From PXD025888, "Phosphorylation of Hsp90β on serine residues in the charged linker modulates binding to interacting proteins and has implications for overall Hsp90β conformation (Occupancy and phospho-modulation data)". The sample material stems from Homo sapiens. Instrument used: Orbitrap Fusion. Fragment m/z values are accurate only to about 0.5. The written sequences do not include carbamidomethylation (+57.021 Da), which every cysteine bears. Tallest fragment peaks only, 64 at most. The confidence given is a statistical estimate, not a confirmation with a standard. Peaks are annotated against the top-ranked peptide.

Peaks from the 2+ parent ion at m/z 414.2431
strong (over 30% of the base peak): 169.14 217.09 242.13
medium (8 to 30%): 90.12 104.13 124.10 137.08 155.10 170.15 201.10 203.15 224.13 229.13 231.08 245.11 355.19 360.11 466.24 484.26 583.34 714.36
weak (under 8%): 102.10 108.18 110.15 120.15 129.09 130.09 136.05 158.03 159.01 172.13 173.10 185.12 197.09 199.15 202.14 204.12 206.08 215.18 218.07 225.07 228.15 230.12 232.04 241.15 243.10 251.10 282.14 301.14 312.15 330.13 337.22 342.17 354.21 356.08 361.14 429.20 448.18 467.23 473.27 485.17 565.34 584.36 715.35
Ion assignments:
104.13	imm(M)
137.08	y(1)-H2O
155.10	y(1)
217.09	a(2)
224.13	y(2)-H2O
242.13	y(2)
245.11	b(2)
337.22	y(3)-H2O
355.19	y(3)
356.08	y(3) iso1
466.24	y(4)-H2O
473.27	b(4)
484.26	y(4)
485.17	y(4) iso1
565.34	y(5)-H2O
583.34	y(5)
584.36	y(5) iso1
714.36	y(6)
715.35	y(6) iso1
Likeliest peptide: LMVELSK(+8.01)
Conf.: 99%
Other possibilities: n/a
Modified residues: a heavy SILAC label on K7
Monoisotopic mass: 826.4714 Da
Precursor mass error: +0.3 ppm
Matched intensity: 46%
Bonds covered: 6 of 6